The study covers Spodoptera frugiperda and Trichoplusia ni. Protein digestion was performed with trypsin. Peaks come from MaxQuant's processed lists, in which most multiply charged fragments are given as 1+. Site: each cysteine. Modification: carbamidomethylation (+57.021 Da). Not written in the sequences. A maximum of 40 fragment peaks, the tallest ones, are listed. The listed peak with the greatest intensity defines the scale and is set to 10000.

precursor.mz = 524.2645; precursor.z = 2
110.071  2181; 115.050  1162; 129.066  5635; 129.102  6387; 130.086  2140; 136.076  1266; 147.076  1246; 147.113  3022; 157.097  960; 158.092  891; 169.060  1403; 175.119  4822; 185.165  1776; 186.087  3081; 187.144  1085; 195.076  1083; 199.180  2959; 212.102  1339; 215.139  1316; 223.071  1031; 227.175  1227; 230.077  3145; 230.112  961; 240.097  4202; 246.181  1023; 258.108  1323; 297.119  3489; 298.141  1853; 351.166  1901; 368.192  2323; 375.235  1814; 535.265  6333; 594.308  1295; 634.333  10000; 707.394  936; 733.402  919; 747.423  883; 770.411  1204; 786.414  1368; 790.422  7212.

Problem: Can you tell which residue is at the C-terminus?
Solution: That is arginine (R).

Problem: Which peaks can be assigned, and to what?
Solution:
y1 +R	175.119
y3 +SL	375.235
y4 +C	535.265
y5 +V	634.333
y6 +V	733.402
y7 +G	790.422
b2 +EQ	258.108
y1-NH3	158.092
b2-H2O	240.097
b3-H2O	297.119
a2	230.112
int GV-CO	129.102
int GV	157.097
int QG	186.087

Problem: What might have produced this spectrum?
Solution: EQGVVCSLR
Conf.: 0.99

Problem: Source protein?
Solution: Cold shock domain-containing protein E1 isoform X1 (LOC118261807, A0A9R0E6D1, Spodoptera frugiperda), residues 419 to 427 (other genes whose proteins hold it: 2).